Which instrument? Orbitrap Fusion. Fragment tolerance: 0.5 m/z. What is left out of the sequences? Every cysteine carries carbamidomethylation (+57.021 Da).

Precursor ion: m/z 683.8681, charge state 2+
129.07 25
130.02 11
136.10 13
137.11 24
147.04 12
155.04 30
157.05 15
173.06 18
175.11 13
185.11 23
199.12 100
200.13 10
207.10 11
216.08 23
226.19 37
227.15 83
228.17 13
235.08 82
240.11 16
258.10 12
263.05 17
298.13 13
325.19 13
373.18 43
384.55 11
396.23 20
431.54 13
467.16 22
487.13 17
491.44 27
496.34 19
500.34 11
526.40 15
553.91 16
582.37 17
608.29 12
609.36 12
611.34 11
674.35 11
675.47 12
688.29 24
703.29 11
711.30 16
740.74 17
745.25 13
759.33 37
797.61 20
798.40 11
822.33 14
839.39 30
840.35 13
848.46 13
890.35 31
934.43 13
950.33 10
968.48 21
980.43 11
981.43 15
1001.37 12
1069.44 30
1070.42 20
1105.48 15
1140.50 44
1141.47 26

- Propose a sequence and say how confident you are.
  1. LLATEQEDAAVAK(+8.01), 0.99

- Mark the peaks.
  a2 = 199.12, b2 = 227.15, y11 = 1140.50, y2 = 226.19, y1 = 155.04, y10 = 1069.44, y8 = 839.39, y1-H2O = 137.11, y5 = 467.16, y9 = 968.48, y4 = 396.23, y10 iso1 = 1070.42, y6 = 582.37, y7 = 711.30, y8-NH3 = 822.33, y3 = 325.19, b3 = 298.13, y8 iso1 = 840.35, a5 = 500.34

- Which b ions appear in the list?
  b2 and b3.

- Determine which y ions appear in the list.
  y1, y2, y3, y4, y5, y6, y7, y8, y9, y10 and y11.